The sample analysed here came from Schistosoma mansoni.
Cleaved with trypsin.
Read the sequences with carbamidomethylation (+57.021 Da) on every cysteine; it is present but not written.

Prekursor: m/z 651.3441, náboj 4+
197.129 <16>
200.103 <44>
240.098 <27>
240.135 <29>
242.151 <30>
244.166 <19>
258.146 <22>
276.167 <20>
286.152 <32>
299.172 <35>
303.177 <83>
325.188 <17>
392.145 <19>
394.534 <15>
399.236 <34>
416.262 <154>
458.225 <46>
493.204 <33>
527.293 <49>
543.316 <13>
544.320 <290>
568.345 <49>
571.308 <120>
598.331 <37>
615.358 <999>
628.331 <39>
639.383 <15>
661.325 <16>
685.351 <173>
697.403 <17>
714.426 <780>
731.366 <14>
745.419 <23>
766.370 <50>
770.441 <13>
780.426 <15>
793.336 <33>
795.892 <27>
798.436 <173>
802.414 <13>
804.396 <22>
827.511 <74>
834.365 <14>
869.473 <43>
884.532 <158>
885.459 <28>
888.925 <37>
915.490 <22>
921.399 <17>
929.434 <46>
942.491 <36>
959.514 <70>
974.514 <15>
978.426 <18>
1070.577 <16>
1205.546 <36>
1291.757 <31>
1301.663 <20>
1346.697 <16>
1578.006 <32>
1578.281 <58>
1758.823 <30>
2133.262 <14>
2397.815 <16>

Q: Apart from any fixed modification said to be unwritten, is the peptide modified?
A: The answer is no.

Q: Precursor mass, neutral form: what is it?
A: It is 2601.347 Da, since (m/z − 1.00728) × 4 gives that value.

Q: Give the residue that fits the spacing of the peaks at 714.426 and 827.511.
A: The difference is 113.085, which corresponds to leucine or isoleucine (L/I), residue mass 113.084.

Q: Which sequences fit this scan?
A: KEAEIGGLSGKFEDEQGLVAQLQR
Confidence: 99%

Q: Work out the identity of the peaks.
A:
200.10: AQ internal
240.14: b2-H2O
242.15: QL internal
258.15: b2
286.15: y2-NH3
299.17: QGL internal
303.18: y2
392.15: FED internal
399.24: y3-NH3
416.26: y3
458.23: b4
527.29: y4-NH3
543.32: a5
544.32: y4
571.31: b5
598.33: y5-NH3
615.36: y5
628.33: b6
685.35: b7
697.40: y6-NH3
714.43: y6
731.37: b14^2+
770.44: a8
780.43: b8-H2O
795.89: b15^2+
798.44: b8
827.51: y7
884.53: y8
942.49: b10
959.51: y17^2+
1070.58: b11
1346.70: b13
1758.82: b17-NH3
Another precursor seems to contribute: VAPEEHPVLLTEAPLNPK/3 at m/z 652.03, with y2 244.17, y5 568.35, y6 639.38, y8 869.47, y12 1291.76